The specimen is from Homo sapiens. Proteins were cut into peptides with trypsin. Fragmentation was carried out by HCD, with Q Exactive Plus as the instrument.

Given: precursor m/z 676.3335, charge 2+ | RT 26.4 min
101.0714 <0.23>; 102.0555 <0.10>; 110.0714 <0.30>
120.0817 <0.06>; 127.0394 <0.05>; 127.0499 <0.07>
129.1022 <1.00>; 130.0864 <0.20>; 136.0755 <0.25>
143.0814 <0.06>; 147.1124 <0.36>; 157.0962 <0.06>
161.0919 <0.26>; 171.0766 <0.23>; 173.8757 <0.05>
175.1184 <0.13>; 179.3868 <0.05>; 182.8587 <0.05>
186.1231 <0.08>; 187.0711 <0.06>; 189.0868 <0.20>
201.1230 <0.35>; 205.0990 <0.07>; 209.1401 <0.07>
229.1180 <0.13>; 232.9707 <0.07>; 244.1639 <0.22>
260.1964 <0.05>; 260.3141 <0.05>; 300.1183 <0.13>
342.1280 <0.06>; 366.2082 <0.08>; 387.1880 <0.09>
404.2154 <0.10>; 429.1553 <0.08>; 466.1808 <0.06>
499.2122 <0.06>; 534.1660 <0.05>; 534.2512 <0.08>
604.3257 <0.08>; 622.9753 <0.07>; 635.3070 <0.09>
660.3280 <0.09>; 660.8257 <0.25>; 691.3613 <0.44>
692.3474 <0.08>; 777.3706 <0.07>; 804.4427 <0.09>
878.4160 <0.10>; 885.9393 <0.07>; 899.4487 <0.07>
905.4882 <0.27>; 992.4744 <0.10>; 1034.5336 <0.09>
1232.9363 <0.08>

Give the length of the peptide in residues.
Length: 12 residues.

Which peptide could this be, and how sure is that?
{"TSEETISTVQEK": "secure, 99%"}

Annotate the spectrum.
{"imm Q": 101.0714, "imm E": 102.0555, "y1-H2O": 129.1022, "y1-NH3": 130.0864, "y1": 147.1124, "a2": 161.0919, "b2-H2O": 171.0766, "b2": 189.0868, "b3-H2O": 300.1183, "y3-NH3": 387.1880, "y3": 404.2154, "b4-H2O": 429.1553, "y5": 604.3257, "y6": 691.3613, "y7": 804.4427, "y8": 905.4882, "y9": 1034.5336}